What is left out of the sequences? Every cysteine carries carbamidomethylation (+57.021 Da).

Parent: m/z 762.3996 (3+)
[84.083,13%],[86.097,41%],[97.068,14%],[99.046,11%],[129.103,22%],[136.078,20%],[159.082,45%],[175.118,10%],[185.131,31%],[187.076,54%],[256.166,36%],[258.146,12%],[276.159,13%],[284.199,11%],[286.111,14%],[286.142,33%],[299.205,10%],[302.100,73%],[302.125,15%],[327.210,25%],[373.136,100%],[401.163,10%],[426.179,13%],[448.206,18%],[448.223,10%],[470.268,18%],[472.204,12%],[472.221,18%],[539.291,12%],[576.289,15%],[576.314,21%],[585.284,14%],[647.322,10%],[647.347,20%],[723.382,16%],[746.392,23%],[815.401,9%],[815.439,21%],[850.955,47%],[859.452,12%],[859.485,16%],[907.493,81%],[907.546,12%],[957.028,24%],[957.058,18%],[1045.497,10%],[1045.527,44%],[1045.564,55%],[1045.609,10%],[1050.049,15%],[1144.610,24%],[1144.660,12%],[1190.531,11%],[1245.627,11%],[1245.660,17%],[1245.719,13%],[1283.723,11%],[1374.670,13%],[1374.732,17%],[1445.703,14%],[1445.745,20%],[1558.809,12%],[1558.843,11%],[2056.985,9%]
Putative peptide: DADAVLAALAETVGEIVAKGDEK (firm)
Mods: none; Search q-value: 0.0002; Taxon: Streptomyces globisporus; Observed mass: 2284.177 Da
Fragment matches:
[84.083,13%] unassigned,[86.097,41%] L/I immonium,[97.068,14%] unassigned,[99.046,11%] unassigned,[129.103,22%] y1-H2O,[136.078,20%] unassigned,[159.082,45%] unassigned,[175.118,10%] unassigned,[185.131,31%] unassigned,[187.076,54%] unassigned,[256.166,36%] LAA internal,[258.146,12%] y2-H2O,[276.159,13%] y2,[284.199,11%] AVL internal,[286.111,14%] unassigned,[286.142,33%] DAV internal,[299.205,10%] VAK internal,[302.100,73%] b3,[302.125,15%] unassigned,[327.210,25%] unassigned,[373.136,100%] b4,[401.163,10%] unassigned,[426.179,13%] unassigned,[448.206,18%] y4,[448.223,10%] unassigned,[470.268,18%] unassigned,[472.204,12%] b5,[472.221,18%] unassigned,[539.291,12%] unassigned,[576.289,15%] y5,[576.314,21%] unassigned,[585.284,14%] b6,[647.322,10%] unassigned,[647.347,20%] y6,[723.382,16%] y14^2,[746.392,23%] y7,[815.401,9%] unassigned,[815.439,21%] y16^2,[850.955,47%] y17^2,[859.452,12%] unassigned,[859.485,16%] y8,[907.493,81%] y18^2,[907.546,12%] unassigned,[957.028,24%] y19^2,[957.058,18%] unassigned,[1045.497,10%] unassigned,[1045.527,44%] unassigned,[1045.564,55%] y10,[1045.609,10%] unassigned,[1050.049,15%] y21^2,[1144.610,24%] y11,[1144.660,12%] unassigned,[1190.531,11%] unassigned,[1245.627,11%] unassigned,[1245.660,17%] y12,[1245.719,13%] unassigned,[1283.723,11%] unassigned,[1374.670,13%] unassigned,[1374.732,17%] y13,[1445.703,14%] unassigned,[1445.745,20%] y14,[1558.809,12%] unassigned,[1558.843,11%] y15,[2056.985,9%] unassigned

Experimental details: organism=Streptomyces globisporus. Mycelium sonicated in ammonium bicarbonate, TCA/acetone precipitation, DTT reduction, iodoacetamide alkylation, trypsin/LysC digestion; microflow C18 LC (90 min gradient) on a TripleTOF 5600, positive ESI, data-dependent acquisition. Sample details: material: mycelium; setting: rhizosphere isolate of wild medicinal plants; medium: ISP-4 broth; time: 3 days growth; extract: intracellular proteins, tryptic digest. Proteins were cut into peptides with trypsin. Measured on TripleTOF 5600.